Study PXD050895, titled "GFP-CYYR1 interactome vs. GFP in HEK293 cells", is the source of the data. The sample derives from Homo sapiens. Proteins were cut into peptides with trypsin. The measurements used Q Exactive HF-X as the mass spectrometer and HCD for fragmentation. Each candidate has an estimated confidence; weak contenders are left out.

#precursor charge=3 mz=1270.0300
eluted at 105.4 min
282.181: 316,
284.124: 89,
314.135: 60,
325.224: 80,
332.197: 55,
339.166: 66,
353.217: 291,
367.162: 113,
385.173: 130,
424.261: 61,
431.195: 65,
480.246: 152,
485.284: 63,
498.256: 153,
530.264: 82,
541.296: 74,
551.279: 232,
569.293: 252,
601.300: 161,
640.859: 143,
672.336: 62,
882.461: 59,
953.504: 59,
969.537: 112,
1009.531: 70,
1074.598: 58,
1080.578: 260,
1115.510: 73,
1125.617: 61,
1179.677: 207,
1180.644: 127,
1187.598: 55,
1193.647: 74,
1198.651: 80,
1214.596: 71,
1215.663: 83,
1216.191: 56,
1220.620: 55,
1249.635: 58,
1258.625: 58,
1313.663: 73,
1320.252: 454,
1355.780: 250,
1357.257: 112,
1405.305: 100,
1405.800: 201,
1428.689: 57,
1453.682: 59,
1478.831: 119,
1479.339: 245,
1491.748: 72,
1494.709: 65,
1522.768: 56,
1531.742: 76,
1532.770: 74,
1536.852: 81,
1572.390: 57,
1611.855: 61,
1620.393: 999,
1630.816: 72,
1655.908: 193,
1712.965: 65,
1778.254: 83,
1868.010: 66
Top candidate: SEPALAPADFVAPLAPLPIPSNLFVPTPVSSVRPQGR - 90%
Mods: none
Cleavages seen: 12 of 36
From protein: Isoform 5 of Protein transport protein Sec16A (SEC16A, O15027-5)
Position in protein: 2205-2241
Precursor neutral mass: 3807.068 Da
Order not fixed by the main ion series: S1-P3, P7-D9, P13-A15, P16-L17, P18-I19, P20-V25, P26-R37
Assigned peaks: 1620.393 = y31²⁺, 1320.252 = y25²⁺, 282.181 = int. PAL, 353.217 = int. PALA, 569.293 = b6, 1355.780 = y26²⁺, 1479.339 = y28²⁺ M+1, 551.279 = b6-H2O, 1179.677 = y22²⁺, 1405.800 = y27²⁺ M+1, 1655.908 = y32²⁺, 601.300 = int. PADFVA, 498.256 = b5, 480.246 = b5-H2O, 640.859 = y12²⁺, 385.173 = b4, 1478.831 = y28²⁺, 367.162 = b4-H2O, 969.537 = y18²⁺, 1405.305 = y27²⁺, 284.124 = int. PAD, 530.264 = int. PADFV, 541.296 = a6, 431.195 = int. PADF, 314.135 = b3, 1074.598 = y20²⁺